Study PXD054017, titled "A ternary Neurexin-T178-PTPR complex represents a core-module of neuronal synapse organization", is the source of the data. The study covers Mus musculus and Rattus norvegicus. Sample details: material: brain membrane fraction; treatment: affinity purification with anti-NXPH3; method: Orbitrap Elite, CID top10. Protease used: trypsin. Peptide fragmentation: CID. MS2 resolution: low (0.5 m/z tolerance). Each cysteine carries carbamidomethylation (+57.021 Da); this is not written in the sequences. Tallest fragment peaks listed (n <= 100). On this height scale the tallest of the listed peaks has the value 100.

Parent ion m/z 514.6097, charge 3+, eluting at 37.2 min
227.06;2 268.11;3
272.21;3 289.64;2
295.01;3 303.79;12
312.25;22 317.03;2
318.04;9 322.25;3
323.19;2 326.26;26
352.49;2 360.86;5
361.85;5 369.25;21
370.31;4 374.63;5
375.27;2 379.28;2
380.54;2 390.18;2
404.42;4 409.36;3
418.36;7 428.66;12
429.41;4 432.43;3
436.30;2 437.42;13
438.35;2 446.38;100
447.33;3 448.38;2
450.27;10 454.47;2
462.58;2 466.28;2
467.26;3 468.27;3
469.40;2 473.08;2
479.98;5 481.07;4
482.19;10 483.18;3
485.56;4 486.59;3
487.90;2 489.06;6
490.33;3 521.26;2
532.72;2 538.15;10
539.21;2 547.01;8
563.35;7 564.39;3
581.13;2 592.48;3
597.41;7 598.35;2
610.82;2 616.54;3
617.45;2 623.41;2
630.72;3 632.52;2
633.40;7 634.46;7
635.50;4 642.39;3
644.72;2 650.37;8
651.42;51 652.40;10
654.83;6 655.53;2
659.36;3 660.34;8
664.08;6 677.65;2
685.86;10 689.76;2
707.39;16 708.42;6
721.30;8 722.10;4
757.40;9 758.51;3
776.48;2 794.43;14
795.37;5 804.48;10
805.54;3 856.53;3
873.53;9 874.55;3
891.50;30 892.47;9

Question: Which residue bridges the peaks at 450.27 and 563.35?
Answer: Gap of 113.08 observed, consistent with residue mass 113.08 for leucine or isoleucine (L/I).

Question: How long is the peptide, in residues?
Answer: Length: 14 residues.

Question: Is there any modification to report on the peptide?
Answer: Negative.

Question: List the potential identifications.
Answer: {"SKHNALPSGSLQFR": 0.99}

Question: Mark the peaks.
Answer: 322.25 [y2], 446.38 [y8^2], 450.27 [y3], 467.26 [b4], 563.35 [y4], 564.39 [y4 M+1], 650.37 [y5], 651.42 [b6], 652.40 [b6 M+1], 707.39 [y6], 708.42 [y6 M+1], 794.43 [y7], 795.37 [y7 M+1], 891.50 [y8]

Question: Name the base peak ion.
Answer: m/z 446.38 is assigned as y8^2, that is, the last 8 residues (PSGSLQFR), charge 2+.

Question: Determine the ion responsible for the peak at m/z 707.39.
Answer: At m/z 707.39: y6, corresponding to the last 6 residues (GSLQFR), charge 1+.